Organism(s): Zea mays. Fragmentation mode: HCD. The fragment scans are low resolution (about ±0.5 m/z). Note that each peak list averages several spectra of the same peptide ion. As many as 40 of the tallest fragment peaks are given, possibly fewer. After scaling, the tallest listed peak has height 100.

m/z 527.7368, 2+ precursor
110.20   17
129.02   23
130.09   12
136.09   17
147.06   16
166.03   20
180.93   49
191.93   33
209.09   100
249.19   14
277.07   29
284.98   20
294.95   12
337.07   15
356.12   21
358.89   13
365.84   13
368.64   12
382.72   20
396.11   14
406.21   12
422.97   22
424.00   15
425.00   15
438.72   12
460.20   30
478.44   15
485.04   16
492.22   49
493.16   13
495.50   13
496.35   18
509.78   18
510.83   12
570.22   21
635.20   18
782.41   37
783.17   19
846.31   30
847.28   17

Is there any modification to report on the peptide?
The answer is yes: oxidation on M6.

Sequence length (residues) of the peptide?
8 amino acid residues.

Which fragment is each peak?
ion	m/z
y1 +K	147.06
y4 +FM[Oxidation]E	570.22
y6 +FE	846.31
y7++ +H	492.22
b2 +AH	209.09
b3 +F	356.12
b4 +E	485.04
y1-H2O	129.02
a2	180.93
y6 isotope	847.28

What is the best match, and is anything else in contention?
AHFEFM[Oxidation]EK
Estimated confidence: confident, 99%